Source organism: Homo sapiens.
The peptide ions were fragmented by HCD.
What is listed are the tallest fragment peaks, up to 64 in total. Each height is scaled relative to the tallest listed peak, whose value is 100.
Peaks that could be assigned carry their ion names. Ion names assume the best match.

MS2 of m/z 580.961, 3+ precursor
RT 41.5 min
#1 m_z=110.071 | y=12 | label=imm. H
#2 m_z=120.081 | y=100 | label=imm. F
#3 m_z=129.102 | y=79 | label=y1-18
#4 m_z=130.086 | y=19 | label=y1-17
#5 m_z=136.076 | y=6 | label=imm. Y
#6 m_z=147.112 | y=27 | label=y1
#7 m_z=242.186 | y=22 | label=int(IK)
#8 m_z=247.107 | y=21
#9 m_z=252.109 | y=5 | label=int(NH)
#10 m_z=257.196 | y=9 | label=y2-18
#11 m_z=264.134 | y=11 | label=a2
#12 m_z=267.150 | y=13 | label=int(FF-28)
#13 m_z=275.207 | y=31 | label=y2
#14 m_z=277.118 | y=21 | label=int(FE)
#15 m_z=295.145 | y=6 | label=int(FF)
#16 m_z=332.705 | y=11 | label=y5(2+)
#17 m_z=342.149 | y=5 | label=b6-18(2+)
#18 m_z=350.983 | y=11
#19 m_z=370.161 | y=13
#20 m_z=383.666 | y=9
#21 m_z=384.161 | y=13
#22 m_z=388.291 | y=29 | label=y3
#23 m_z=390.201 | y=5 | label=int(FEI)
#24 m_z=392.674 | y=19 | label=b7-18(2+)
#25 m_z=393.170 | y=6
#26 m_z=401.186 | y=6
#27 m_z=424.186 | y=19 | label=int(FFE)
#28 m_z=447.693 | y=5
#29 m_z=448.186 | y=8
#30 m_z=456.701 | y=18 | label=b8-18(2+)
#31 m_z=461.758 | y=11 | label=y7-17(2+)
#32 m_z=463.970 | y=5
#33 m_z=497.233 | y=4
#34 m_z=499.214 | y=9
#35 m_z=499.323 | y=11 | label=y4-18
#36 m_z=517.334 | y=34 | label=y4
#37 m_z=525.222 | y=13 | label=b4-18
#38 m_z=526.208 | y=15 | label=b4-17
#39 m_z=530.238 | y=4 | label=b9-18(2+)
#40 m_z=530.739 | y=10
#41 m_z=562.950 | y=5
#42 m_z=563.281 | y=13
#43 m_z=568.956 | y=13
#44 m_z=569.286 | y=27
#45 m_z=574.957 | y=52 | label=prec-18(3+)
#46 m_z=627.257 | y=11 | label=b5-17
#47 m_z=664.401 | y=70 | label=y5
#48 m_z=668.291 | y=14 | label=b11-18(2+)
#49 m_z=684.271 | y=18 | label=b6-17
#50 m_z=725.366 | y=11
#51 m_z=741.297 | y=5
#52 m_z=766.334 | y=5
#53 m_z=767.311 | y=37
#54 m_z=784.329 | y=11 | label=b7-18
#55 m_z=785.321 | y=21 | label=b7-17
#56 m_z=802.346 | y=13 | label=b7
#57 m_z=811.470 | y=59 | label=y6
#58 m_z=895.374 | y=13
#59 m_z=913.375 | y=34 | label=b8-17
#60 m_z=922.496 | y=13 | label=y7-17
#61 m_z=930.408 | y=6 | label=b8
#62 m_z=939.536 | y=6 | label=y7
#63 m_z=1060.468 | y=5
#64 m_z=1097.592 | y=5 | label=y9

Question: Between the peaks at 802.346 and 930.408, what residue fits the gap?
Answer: The gap equals 128.062 and corresponds to glutamine (Q), which has a residue mass of 128.059.

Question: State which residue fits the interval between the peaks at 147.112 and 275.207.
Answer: Peak-to-peak difference 128.095; matches lysine (K), residue mass 128.095.

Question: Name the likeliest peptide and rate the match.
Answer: QYNHTGTQFFEIKK
Confidence: 99%
Alternatives: none found

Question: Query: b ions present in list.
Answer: b7 and b8.

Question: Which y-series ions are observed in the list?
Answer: y1, y2, y3, y4, y5, y6, y7 and y9.

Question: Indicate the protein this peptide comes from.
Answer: Tubulinyl-Tyr carboxypeptidase 1 (VASH1, Q7L8A9), residues 133 to 146.

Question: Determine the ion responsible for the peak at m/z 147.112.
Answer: m/z 147.112, ion y1, the last residue (K), charge 1+.